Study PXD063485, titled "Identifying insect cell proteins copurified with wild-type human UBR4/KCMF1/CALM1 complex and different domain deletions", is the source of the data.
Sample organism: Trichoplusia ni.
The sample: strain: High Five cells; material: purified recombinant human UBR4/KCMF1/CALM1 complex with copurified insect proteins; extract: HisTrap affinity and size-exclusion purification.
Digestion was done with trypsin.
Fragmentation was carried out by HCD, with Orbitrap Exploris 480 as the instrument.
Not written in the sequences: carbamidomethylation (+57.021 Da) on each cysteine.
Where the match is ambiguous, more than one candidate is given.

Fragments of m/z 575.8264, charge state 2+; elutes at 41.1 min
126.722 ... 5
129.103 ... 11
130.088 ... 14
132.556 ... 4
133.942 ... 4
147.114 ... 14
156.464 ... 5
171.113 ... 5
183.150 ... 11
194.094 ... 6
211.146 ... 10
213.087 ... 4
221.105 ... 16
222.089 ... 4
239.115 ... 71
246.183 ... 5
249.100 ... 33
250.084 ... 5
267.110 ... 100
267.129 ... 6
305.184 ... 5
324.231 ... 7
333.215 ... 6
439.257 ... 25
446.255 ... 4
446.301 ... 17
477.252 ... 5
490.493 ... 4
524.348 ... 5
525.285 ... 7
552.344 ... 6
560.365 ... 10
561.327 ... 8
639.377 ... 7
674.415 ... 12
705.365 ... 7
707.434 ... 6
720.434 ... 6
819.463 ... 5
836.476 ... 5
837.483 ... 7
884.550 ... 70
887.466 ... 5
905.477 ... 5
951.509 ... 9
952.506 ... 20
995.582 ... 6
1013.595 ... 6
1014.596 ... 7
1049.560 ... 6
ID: HEPLLDLSVK
Chance of being right: 0.99
Formula: C52H87N13O16
Monoisotopic mass: 1149.6394 Da
Matched intensity: 74%
Cleavages seen: 8 of 9
From protein: Uncharacterized protein LOC113495989 isoform X1 (LOC113495989, A0A7E5VRB3)
Residues: 1162-1171
Species: Trichoplusia ni
Neutral mass: 1149.638 Da
Fragment assignments: 129.103: y1-H2O, 130.088: y1-NH3, 147.114: y1, 183.150: internal PL-CO, 211.146: internal PL, 239.115: a2, 246.183: y2, 249.100: b2-H2O, 267.110: b2, 324.231: internal PLL, 333.215: y3, 439.257: internal PLLD, 446.301: y4, 477.252: b4, 552.344: internal PLLDL, 561.327: y5, 639.377: internal PLLDLS, 674.415: y6, 705.365: b6, 884.550: y8, 887.466: b8-H2O, 905.477: b8, 995.582: y9-H2O, 1013.595: y9, 1014.596: y9 13C